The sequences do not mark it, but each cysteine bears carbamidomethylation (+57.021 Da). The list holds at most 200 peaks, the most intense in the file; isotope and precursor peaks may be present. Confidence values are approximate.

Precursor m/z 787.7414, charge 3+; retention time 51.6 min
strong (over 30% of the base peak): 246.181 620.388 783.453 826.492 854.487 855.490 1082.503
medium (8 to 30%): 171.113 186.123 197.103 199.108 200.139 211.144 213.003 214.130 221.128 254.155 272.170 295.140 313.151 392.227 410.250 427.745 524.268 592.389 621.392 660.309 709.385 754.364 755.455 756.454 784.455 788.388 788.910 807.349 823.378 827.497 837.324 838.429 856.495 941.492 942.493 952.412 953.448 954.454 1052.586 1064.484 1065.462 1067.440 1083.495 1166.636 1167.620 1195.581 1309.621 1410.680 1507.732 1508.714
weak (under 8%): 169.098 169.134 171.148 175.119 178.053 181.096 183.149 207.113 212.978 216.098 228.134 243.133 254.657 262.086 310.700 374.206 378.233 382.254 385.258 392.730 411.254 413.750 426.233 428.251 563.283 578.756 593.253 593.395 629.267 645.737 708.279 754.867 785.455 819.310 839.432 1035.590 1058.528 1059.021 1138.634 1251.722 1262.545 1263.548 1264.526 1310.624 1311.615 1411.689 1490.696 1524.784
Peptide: GRPVPLYAPTNIEDEGKYDVK
Confidence in the match: 99%
Chemical formula: C106H165N27O34
Monoisotopic mass: 2360.2012 Da
Precursor error: +0.5 ppm
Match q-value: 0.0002
Protein's organism: Dreissena polymorpha
Marked peaks: y(2) = 246.181, y(4) = 524.268, y(6) = 709.385, y(7) = 838.429, y(8) = 953.448, y(9) = 1082.503, y(10) = 1195.581, y(11) = 1309.621, y(12) = 1410.680, y(13) = 1507.732, y(13)²⁺ = 754.364, b(2) = 214.130, b(4) = 410.250, b(5)²⁺ = 254.155, b(6) = 620.388, b(6)²⁺ = 310.700, b(7) = 783.453, b(7)²⁺ = 392.227, b(8) = 854.487, b(8)²⁺ = 427.745, b(10) = 1052.586, b(11) = 1166.636, b(19)²⁺ = 1058.528, y(9)-H2O = 1064.484, y(9)-NH3 = 1065.462, y(13)-NH3 = 1490.696, b(2)-NH3 = 197.103, a(4) = 382.254, a(6) = 592.389, a(7) = 755.455, a(8) = 826.492, a(11) = 1138.634, int(AP) = 169.098, int(PT-CO) = 171.113, int(PT-H2O) = 181.096, int(PL-CO) = 183.149, int(GK) = 186.123, int(PT) = 199.108, int(NI-CO) = 200.139, int(PL) = 211.144, int(TN) = 216.098, int(NI) = 228.134, int(IE) = 243.133, int(PTN-H2O) = 295.140, int(PTN) = 313.151, int(PLY) = 374.206, int(PTNI) = 426.233, b(5)²⁺ isotope = 254.657, b(7)²⁺ isotope = 392.730, b(4) isotope = 411.254, b(8)²⁺ isotope = 428.251, a(6) isotope = 593.395, b(6) isotope = 621.392, y(13)²⁺ isotope = 754.867, a(7) isotope = 756.454, b(7) isotope = 784.455, b(7) 2nd isotope = 785.455, a(8) isotope = 827.497, y(7) isotope = 839.432, b(8) isotope = 855.490, b(8) 2nd isotope = 856.495, y(8) isotope = 954.454, b(19)²⁺ isotope = 1059.021, y(11) isotope = 1310.624, y(12) isotope = 1411.689

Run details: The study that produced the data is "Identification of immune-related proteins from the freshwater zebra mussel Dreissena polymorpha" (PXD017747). The material is from Dreissena polymorpha. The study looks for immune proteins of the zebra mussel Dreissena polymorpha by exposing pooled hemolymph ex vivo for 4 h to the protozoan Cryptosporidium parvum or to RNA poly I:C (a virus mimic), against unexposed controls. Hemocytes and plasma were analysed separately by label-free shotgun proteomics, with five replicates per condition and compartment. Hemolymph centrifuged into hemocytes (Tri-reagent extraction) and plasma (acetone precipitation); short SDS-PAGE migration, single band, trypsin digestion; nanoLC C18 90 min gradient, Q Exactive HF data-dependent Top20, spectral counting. Digestion was done with trypsin. The data come from Q Exactive HF.